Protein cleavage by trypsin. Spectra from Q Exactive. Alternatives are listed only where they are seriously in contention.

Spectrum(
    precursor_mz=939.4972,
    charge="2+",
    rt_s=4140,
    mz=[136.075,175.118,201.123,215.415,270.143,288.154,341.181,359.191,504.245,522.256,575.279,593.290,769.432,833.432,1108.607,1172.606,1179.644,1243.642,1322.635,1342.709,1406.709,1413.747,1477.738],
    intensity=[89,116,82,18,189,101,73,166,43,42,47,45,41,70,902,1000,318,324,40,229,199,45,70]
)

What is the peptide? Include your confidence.
ISSLAYAPEIAQAM[+15.9949]LQR
Certainty: confident, 99%
Other contenders: -

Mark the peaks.
Y immonium at 136.075, y1+ at 175.118, b2+ at 201.123, b3-H2O+ at 270.143, b3+ at 288.154, internal-SSLA at 359.191, y7-CH4SO+ at 769.432, y7+ at 833.432, y10-CH4SO+ at 1108.607, y10+ at 1172.606, y11-CH4SO+ at 1179.644, y11+ at 1243.642, y12-CH4SO+ at 1342.709, y12+ at 1406.709, y13-CH4SO+ at 1413.747, y13+ at 1477.738